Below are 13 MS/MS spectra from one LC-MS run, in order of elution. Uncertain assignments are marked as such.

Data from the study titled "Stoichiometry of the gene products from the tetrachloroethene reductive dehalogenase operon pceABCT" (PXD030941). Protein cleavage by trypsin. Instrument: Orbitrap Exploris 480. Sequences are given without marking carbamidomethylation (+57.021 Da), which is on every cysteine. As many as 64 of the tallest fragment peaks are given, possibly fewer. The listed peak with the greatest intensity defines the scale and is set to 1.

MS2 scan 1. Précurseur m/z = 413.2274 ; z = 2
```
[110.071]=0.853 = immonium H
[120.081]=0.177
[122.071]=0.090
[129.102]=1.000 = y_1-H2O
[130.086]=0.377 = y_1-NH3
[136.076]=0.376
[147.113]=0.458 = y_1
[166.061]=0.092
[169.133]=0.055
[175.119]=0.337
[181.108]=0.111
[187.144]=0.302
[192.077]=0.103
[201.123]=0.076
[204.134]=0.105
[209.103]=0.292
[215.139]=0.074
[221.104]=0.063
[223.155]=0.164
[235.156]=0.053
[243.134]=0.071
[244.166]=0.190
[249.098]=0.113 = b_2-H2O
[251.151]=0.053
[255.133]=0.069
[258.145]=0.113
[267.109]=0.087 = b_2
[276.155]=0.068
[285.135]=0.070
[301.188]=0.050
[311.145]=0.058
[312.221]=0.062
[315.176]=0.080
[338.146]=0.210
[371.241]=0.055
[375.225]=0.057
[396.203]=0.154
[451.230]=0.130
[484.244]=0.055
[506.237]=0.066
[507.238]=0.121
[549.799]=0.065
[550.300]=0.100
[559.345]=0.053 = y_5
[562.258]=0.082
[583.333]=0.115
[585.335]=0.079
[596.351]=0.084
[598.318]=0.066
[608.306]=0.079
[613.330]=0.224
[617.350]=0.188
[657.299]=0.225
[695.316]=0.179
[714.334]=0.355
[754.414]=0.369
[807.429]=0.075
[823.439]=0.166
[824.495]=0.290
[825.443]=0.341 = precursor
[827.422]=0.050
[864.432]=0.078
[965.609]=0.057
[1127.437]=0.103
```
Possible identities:
#1 EHIEGIK, 30%
Measured neutral mass: 824.440 Da

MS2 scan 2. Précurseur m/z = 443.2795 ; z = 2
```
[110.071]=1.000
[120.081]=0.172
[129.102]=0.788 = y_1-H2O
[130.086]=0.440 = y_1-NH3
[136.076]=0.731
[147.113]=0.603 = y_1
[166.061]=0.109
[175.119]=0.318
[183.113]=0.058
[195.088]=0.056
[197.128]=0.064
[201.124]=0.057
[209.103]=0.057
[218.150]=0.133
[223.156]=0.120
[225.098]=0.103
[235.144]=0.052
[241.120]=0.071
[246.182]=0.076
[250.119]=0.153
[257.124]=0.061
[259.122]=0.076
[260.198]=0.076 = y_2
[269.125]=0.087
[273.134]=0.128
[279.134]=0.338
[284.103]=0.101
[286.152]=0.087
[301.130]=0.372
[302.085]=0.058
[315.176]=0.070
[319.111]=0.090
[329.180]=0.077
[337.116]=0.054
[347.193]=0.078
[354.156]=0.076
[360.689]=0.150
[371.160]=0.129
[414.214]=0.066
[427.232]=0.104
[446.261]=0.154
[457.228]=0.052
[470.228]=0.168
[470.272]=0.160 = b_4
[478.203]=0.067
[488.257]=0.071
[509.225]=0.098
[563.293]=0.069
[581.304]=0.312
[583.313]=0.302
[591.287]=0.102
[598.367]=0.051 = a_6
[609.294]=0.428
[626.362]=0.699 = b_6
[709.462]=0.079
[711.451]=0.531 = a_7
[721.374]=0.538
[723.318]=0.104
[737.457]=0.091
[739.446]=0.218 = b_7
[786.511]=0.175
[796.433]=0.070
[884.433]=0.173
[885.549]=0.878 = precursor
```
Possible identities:
#1 RLAEVGIK, 90%
PTMs: none
Molecular formula: C39H72N12O11
Explained intensity: 34%
Measured neutral mass: 884.544 Da

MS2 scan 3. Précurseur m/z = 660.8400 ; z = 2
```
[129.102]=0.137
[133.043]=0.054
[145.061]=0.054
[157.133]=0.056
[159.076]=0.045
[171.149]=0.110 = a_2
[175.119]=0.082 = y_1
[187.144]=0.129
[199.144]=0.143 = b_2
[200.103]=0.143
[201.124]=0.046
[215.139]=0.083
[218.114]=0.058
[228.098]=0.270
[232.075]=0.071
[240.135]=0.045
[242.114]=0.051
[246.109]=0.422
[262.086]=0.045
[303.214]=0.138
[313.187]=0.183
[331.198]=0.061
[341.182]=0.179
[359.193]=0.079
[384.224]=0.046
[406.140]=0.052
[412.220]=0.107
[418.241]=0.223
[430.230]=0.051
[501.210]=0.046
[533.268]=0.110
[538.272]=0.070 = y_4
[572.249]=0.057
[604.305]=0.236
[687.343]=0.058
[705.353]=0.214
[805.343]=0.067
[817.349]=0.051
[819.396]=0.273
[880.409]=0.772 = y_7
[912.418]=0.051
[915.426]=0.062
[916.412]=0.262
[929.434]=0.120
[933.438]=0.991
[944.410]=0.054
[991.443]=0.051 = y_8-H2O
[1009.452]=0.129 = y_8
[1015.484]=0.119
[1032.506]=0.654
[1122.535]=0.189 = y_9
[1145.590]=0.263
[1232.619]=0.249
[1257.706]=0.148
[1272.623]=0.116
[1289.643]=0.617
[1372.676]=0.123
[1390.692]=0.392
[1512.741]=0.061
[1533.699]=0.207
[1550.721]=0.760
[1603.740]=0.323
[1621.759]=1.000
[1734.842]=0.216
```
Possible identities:
#1 VVLEPMNPHER, 90%
PTMs: none
Molecular formula: C57H93N17O17S
Explained intensity: 13%
Measured neutral mass: 1319.665 Da

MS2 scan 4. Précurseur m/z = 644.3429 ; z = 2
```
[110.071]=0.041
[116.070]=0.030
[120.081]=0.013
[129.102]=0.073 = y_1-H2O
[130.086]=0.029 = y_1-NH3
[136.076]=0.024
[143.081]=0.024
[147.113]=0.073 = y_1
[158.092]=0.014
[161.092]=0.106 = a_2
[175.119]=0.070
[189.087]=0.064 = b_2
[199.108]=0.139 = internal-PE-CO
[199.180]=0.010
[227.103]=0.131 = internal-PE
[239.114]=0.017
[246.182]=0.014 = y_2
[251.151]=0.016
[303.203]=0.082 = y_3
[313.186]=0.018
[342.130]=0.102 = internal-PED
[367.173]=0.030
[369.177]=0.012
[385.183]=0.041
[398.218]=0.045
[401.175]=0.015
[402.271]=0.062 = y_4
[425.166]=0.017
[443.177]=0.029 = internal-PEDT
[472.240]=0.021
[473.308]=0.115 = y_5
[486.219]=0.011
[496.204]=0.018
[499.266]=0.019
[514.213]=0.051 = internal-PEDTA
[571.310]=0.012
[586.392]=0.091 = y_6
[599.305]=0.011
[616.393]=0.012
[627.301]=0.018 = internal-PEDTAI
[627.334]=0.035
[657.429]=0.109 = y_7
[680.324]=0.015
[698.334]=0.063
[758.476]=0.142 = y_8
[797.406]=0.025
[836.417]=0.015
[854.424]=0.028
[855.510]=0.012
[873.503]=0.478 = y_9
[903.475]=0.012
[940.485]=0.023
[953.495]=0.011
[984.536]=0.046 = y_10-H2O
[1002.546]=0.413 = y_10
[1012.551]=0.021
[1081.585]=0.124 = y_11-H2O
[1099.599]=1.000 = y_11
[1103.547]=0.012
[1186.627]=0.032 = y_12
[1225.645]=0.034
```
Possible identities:
#1 TSPEDTAIAVGVK, 99%
PTMs: none
Molecular formula: C55H94N14O21
Explained intensity: 81%
Measured neutral mass: 1286.671 Da

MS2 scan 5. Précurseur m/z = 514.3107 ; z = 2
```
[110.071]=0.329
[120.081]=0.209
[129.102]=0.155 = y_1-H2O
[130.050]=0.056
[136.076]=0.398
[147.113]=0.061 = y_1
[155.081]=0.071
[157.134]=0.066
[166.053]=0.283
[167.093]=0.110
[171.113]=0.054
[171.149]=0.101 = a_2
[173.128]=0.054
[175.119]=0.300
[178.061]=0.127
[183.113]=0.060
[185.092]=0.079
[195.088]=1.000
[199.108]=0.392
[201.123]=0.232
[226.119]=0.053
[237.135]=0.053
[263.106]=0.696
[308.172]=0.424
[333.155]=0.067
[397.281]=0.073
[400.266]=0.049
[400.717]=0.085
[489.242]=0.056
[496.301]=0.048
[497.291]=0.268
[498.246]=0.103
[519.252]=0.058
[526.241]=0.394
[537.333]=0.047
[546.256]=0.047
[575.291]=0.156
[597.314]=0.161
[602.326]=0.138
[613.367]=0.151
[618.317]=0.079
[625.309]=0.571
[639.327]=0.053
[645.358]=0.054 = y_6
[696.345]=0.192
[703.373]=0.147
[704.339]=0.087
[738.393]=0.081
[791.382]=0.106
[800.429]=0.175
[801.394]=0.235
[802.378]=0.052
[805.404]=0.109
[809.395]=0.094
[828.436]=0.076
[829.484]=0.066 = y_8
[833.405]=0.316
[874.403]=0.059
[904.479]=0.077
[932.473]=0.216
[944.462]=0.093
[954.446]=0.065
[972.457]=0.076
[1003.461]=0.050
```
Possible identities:
#1 VVAIAVVDNK, 90%
PTMs: none
Molecular formula: C46H82N12O14
Explained intensity: 4%
Measured neutral mass: 1026.607 Da

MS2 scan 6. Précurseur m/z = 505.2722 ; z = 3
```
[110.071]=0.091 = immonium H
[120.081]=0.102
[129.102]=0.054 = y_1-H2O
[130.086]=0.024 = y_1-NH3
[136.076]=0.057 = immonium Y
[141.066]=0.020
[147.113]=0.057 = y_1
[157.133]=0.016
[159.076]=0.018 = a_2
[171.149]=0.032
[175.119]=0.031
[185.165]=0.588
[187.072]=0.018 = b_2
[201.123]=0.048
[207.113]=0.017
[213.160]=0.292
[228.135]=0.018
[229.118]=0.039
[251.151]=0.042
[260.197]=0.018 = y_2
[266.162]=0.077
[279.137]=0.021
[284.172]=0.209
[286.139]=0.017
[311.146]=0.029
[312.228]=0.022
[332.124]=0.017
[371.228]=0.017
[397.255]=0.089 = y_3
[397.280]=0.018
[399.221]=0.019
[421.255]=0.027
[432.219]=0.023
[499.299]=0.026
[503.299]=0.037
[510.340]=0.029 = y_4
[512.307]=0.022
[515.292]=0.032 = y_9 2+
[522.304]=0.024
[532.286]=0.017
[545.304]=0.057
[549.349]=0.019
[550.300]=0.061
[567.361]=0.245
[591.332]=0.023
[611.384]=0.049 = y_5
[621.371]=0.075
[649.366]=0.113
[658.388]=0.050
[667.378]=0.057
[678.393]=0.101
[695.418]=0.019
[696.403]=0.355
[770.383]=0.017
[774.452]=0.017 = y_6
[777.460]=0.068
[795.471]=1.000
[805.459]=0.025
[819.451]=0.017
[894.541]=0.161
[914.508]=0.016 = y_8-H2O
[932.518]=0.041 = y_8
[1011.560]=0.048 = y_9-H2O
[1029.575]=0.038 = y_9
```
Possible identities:
#1 ADNLAPGTYTIHLK, 90%
PTMs: none
Molecular formula: C68H108N18O21
Explained intensity: 14%
Measured neutral mass: 1512.795 Da
Another precursor seems to contribute: LVVEGLLHK, 2+, precursor 504.32. Ions: b_2 (213.160), y_2 (284.172), b_3 (312.228), y_5 (567.361), y_6 (696.403), y_7 (795.471), y_8 (894.541)

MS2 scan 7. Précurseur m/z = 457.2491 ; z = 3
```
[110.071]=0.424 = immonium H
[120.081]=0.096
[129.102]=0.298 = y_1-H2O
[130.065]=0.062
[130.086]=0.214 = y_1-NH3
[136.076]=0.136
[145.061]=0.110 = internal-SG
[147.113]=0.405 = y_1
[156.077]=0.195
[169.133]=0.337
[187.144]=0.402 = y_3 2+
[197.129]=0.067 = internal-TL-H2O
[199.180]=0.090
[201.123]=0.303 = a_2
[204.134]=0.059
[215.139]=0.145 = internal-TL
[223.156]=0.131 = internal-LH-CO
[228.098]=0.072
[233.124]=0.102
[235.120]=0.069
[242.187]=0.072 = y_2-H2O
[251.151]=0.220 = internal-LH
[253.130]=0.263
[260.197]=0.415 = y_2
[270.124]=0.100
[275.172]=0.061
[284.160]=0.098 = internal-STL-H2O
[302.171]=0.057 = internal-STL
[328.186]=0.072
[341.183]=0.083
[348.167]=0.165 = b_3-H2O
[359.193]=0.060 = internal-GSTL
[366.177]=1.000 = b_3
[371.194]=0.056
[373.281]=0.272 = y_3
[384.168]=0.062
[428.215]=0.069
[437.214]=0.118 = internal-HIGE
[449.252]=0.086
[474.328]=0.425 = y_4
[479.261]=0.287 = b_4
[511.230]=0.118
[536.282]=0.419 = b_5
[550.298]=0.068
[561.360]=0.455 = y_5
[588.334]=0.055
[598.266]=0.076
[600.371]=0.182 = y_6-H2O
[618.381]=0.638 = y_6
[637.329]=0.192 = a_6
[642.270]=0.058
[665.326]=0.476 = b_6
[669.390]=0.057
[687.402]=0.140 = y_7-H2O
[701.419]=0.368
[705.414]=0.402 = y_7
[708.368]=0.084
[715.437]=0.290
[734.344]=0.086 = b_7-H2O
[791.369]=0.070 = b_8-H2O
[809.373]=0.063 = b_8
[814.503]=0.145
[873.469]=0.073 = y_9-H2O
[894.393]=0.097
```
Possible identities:
#1 DLHIGESGSTLLK, 99%
PTMs: none
Molecular formula: C59H100N16O21
Explained intensity: 72%
Measured neutral mass: 1368.725 Da

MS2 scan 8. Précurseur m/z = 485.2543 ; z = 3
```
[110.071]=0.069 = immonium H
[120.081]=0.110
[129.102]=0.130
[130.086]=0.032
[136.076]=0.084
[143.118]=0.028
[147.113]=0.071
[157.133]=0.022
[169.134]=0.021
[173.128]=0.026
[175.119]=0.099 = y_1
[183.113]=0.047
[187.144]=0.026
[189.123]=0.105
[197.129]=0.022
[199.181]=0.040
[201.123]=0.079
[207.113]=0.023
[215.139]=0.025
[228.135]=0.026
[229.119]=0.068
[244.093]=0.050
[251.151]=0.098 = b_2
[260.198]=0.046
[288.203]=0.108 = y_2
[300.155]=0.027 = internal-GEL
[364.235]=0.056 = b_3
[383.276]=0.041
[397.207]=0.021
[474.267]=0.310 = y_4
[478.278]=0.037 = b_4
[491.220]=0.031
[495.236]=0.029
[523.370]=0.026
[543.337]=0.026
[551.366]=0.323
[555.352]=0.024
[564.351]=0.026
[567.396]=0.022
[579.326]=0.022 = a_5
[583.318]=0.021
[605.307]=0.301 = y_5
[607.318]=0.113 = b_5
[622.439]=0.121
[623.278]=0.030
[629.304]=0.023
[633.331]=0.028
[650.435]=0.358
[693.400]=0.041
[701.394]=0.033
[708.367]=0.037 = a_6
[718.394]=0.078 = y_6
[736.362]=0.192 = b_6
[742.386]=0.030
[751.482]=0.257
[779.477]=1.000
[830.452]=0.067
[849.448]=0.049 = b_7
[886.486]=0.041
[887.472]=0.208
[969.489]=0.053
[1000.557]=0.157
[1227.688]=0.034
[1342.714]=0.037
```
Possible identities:
#1 LHINEELMGELR, 99%
PTMs: none
Molecular formula: C62H104N18O20S
Explained intensity: 28%
Measured neutral mass: 1452.741 Da
Another precursor seems to contribute: IDGAVLGHEIYLR, 3+, precursor 485.94. Ions: b_2 (229.119), y_4 (564.351), y_6 (830.452), y_7 (887.472), y_8 (1000.557), y_11 (1227.688), y_12 (1342.714)

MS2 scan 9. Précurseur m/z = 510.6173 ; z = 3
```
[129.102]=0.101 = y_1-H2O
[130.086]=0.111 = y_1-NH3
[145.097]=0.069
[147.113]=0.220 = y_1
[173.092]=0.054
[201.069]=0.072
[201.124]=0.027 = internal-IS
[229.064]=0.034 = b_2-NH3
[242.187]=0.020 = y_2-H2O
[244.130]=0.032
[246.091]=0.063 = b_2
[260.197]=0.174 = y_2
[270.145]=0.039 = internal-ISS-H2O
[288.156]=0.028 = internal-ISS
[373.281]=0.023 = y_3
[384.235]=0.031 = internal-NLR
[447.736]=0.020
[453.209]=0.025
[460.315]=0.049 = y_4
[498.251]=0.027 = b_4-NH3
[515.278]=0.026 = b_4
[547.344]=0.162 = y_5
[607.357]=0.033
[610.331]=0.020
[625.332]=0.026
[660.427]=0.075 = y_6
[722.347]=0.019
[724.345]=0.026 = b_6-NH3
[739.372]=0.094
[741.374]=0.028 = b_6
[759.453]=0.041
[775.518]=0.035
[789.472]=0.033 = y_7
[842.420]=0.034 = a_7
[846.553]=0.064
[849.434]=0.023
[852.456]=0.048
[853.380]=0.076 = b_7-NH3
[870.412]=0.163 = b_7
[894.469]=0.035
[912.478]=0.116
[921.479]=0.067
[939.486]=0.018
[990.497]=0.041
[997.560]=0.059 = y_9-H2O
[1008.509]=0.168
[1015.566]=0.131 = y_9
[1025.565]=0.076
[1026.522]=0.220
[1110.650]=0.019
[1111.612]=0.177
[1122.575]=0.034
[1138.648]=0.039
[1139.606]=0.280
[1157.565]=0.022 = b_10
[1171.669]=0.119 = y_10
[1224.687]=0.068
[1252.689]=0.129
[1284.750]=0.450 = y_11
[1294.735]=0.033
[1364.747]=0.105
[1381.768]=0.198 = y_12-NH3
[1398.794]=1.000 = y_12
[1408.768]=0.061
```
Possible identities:
#1 MNLRPEEISSIIK, 99%
PTMs: none
Molecular formula: C66H116N18O21S
Explained intensity: 60%
Measured neutral mass: 1528.830 Da

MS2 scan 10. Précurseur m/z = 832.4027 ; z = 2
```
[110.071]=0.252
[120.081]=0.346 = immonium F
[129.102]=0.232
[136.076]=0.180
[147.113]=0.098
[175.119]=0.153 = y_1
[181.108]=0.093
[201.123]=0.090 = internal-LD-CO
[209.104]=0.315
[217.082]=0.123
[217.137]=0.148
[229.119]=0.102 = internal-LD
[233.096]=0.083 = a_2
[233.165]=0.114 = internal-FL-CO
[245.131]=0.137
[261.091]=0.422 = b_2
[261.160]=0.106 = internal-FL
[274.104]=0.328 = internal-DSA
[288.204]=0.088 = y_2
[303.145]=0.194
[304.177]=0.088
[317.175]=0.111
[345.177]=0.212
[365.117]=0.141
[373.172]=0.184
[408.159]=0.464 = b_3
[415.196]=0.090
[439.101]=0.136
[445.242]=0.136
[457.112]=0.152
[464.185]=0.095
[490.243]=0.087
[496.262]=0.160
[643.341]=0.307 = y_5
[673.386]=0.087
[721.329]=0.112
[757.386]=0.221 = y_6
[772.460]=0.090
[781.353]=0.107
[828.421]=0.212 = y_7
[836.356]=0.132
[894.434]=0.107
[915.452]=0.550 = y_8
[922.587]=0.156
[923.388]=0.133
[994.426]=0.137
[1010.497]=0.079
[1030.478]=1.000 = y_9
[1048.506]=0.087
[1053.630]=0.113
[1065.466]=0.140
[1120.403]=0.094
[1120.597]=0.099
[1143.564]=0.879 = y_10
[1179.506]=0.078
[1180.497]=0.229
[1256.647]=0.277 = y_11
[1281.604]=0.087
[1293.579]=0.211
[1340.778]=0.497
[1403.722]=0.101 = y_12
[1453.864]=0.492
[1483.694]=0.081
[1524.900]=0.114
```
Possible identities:
#1 MEFLLDSANPEEIR, 99%
PTMs: none
Molecular formula: C72H114N18O25S
Explained intensity: 46%
Measured neutral mass: 1662.791 Da

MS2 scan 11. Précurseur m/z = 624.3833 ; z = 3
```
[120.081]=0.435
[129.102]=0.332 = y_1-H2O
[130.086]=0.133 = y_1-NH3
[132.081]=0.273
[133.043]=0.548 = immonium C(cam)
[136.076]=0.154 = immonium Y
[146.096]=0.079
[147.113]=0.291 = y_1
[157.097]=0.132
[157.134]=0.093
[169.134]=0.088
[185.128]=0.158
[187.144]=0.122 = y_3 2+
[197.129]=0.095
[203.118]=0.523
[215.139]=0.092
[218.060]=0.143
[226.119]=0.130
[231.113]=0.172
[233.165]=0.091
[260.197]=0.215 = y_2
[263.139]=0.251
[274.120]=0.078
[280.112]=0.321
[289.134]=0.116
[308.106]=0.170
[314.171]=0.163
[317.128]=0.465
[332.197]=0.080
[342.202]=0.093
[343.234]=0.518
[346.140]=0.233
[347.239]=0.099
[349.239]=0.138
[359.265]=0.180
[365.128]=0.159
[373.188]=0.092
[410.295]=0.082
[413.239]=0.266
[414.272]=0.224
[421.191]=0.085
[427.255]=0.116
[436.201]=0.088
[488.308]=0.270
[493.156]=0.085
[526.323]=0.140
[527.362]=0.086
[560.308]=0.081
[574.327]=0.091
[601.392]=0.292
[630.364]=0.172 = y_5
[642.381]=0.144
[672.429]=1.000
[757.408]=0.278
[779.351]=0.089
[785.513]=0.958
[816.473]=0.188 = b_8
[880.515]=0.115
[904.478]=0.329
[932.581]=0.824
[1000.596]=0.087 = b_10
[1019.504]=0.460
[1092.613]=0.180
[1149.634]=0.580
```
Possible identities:
#1 YRAAILAGLAKIPCLIK, 90%
PTMs: only the fixed ones
Molecular formula: C87H151N23O20S
Explained intensity: 15%
Measured neutral mass: 1870.128 Da
Another precursor seems to contribute: VGCFIAIEVLK, 2+, precursor 624.86. Ions: b_2 (157.097), b_3 (317.128), y_3 (359.265), y_4 (488.308), y_5 (601.392), y_6 (672.429), y_7 (785.513), y_8 (932.581), y_9 (1092.613), y_10 (1149.634)

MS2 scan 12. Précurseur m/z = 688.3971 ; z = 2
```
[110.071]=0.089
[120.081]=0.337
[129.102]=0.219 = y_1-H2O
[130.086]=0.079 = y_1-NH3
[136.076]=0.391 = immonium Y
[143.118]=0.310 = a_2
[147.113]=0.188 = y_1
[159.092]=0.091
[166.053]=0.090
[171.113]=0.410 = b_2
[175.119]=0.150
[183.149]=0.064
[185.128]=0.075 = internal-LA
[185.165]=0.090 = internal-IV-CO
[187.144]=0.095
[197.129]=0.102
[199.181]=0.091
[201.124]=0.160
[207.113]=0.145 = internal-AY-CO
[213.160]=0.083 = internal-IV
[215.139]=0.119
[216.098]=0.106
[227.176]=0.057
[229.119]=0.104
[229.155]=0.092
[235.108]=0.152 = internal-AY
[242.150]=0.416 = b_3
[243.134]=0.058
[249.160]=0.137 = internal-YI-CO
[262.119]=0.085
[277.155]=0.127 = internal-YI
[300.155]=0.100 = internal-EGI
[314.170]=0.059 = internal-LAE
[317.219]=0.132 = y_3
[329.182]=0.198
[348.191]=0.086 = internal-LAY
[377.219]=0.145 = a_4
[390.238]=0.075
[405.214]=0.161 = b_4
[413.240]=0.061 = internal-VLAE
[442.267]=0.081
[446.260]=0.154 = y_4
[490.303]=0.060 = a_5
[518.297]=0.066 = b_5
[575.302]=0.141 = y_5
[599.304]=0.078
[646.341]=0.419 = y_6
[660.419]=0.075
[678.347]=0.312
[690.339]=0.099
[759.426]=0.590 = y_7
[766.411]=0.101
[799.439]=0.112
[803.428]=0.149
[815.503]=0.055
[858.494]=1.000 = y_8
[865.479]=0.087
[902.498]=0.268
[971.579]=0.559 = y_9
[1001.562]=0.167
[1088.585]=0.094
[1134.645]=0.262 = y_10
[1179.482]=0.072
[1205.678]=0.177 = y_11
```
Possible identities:
#1 GLAYIVLAEEGIK, 99%
PTMs: none
Molecular formula: C64H106N14O19
Explained intensity: 64%
Measured neutral mass: 1374.780 Da

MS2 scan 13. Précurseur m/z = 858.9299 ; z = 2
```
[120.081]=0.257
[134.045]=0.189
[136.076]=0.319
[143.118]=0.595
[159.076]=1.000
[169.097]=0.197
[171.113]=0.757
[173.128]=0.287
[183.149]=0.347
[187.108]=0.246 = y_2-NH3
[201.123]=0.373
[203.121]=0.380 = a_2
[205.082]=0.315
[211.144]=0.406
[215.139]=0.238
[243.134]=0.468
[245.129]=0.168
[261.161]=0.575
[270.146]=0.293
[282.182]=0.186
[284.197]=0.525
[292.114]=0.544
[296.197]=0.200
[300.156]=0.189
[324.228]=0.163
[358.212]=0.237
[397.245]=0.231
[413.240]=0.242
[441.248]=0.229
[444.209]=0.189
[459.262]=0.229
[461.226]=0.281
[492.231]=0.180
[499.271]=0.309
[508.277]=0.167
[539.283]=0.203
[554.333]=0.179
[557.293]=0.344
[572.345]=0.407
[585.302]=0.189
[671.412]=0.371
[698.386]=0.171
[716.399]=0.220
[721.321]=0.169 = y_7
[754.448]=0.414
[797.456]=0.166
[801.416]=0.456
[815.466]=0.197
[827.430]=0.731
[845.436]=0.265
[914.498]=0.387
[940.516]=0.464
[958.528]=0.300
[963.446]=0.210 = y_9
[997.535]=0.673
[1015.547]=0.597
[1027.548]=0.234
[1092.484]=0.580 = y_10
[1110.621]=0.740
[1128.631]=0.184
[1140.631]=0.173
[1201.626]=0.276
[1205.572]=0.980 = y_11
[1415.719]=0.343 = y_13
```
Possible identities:
#1 MVAPIIEELADEMAGK, 90%
PTMs: none
Molecular formula: C74H125N17O25S2
Explained intensity: 13%
Measured neutral mass: 1715.845 Da